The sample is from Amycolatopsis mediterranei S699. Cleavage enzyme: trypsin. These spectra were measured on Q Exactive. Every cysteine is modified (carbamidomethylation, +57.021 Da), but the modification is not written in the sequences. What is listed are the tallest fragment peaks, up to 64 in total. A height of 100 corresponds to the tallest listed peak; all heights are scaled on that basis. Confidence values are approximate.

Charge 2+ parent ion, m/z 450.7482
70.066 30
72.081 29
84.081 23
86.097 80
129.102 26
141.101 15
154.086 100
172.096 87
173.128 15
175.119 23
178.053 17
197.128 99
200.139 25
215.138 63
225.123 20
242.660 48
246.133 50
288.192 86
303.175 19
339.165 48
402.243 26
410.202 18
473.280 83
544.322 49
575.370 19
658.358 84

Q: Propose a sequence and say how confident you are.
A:
#1 ELNAAVQR	99%

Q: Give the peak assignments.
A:
175.119  y1+
303.175  y2+
402.243  y3+
473.280  y4+
658.358  y6+
225.123  b2-H2O+
339.165  b3-H2O+
410.202  b4-H2O+
215.138  a2+
72.081  imm V
86.097  imm L/I

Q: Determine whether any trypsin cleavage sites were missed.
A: Missed cleavages: none.